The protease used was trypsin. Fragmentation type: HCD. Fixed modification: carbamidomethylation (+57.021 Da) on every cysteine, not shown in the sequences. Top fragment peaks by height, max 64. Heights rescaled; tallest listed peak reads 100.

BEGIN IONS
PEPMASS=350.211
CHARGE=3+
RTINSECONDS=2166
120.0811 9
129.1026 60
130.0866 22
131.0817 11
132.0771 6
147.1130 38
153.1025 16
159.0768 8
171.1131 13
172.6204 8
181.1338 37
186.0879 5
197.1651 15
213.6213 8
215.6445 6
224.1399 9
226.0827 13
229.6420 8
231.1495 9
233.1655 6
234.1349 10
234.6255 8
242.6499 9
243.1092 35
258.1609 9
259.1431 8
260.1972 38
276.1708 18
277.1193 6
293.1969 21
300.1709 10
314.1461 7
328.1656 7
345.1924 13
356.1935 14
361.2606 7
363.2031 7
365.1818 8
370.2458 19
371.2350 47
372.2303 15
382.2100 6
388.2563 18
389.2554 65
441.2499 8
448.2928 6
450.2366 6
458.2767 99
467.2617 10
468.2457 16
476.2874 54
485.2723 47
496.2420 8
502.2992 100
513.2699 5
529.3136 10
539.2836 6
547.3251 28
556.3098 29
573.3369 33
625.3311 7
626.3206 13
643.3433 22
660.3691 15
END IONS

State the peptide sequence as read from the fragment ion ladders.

The precursor m/z of 350.211 at charge 3+ translates to a neutral mass of 1047.611 Da.

y ions read from the C-terminal end; the starting point is water plus a proton (19.018):
y1 147.1130: +128.0952 = K
y2 260.1972: +113.0842 = L/I
y3 388.2563: +128.0591 = Q
y4 502.2992: +114.0429 = N
y5 573.3369: +71.0377 = A
y6 660.3691: +87.0322 = S
From: last y ion; to: whole peptide (MH+); difference: 388.25 = a gap, not read here

b ladder, starting at 1.007 for a proton, read from the N-terminus:
b2 276.1708: +275.1635 = a gap that may be F + K (this step gives no order)
b3 389.2554: +113.0846 = L/I
b4 476.2874: +87.0320 = S
b5 547.3251: +71.0377 = A

From these steps alone: <gap 275.1635>LSANQLK. Any L could be I.

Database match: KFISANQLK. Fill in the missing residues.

KF accounts for the 275.1635 gap (calc. 275.163).
The whole peptide comes to 1047.608 Da, against 1047.611 measured.

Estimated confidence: secure, 99%
Assignments:
120.0811  imm(F)
129.1026  y1-H2O
130.0866  y1-NH3
131.0817  SA-CO internal
147.1130  y1
159.0768  SA internal
186.0879  AN internal
229.6420  b4-H2O²⁺
243.1092  NQ internal
258.1609  b2-H2O
259.1431  b2-NH3
260.1972  y2
276.1708  b2
314.1461  ANQ internal
356.1935  NQL internal
361.2606  a3
370.2458  y3-H2O
372.2303  b3-NH3
388.2563  y3
389.2554  b3
448.2928  a4
458.2767  b4-H2O
476.2874  b4
485.2723  y4-NH3
502.2992  y4
529.3136  b5-H2O
547.3251  b5
556.3098  y5-NH3
573.3369  y5
643.3433  y6-NH3
660.3691  y6